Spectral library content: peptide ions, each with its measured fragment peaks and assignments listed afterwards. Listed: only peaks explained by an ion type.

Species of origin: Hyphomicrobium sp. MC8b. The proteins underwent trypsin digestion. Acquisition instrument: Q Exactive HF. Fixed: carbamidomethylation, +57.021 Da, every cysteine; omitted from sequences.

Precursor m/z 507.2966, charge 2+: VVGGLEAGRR
- 72.081 | 100 [imm V]
- 86.097 | 12 [imm L/I]
- 112.087 | 14 [imm R-NH3]
- 157.109 | 3 [y1-H2O]
- 158.093 | 3 [y1-NH3]
- 171.149 | 96 [a2]
- 175.119 | 41 [y1]
- 199.144 | 19 [b2]
- 214.119 | 7 [internal-VGG]
- 228.133 | 6 [internal-GGL]
- 243.136 | 2 [internal-LE]
- 256.165 | 2 [b3]
- 313.185 | 2 [b4]
- 327.202 | 2 [internal-VGGL]
- 351.206 | 2 [y6^2+]
- 357.177 | 3 [internal-GGLE]
- 371.218 | 2 [y3-NH3]
- 379.715 | 3 [y7^2+]
- 388.246 | 2 [y3]
- 408.227 | 19 [y8^2+]
- 442.253 | 9 [y4-NH3]
- 457.762 | 23 [y9^2+]
- 459.278 | 6 [y4]
- 498.289 | 3 [prec-H2O^2+]
- 571.293 | 8 [y5-NH3]
- 588.321 | 6 [y5]
- 740.408 | 2 [y7-H2O]
- 741.394 | 5 [y7-NH3]
- 798.421 | 31 [y8-NH3]
- 815.450 | 19 [y8]
- 897.491 | 7 [y9-NH3]
- 914.517 | 2 [y9]
Reliability: secure